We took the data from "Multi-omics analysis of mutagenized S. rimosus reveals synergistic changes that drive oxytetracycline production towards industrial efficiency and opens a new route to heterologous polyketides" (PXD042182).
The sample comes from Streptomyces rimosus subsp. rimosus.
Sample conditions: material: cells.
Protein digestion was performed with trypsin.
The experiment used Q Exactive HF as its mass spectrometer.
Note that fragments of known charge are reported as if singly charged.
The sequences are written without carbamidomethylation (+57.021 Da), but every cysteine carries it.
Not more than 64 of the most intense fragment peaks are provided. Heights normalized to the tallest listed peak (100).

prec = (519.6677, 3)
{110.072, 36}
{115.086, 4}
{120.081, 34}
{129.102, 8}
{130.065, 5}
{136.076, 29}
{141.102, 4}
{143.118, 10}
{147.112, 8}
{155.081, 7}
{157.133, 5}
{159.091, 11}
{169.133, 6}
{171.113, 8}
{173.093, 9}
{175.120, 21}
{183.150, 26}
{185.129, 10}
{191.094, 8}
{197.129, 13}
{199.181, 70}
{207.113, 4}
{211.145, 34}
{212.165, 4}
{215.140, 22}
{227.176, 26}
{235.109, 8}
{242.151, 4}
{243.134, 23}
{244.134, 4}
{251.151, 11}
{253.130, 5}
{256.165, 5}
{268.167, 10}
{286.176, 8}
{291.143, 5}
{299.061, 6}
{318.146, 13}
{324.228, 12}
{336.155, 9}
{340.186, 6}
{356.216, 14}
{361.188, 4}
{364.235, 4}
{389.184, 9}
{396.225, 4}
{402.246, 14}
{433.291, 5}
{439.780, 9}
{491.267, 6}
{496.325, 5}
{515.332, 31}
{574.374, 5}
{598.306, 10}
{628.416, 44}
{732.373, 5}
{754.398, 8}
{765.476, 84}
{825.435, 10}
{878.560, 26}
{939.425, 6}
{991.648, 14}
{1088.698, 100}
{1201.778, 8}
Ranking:
1. LLELPLLHLIGAVR | firm
Modified residues: none | Chemical formula: C74H129N19O17 | Theoretical neutral mass: 1555.9814 Da | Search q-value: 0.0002 | Protein match: Mandelate racemase (mdlA, A0ABY3YWK1) | Position in protein: 111-124 | Species: Streptomyces rimosus | Observed mass: 1555.981 Da
Marked peaks: imm H (110.07) | internal IG-CO (143.12) | internal IG (171.11) | y1 (175.12) | internal LP-CO (183.15) | a2 (199.18) | internal LP (211.15) | internal LE-CO (215.14) | b2 (227.18) | internal IGA (242.15) | internal LE (243.13) | internal LH (251.15) | internal LPL (324.23) | internal ELP (340.19) | b3 (356.22) | internal LLH (364.24) | y4 (402.25) | y8²⁺ (439.78) | y9²⁺ (496.33) | y5 (515.33) | internal PLLHL (574.37) | y6 (628.42) | y7 (765.48) | y8 (878.56) | y9 (991.65) | y10 (1088.70) | y11 (1201.78)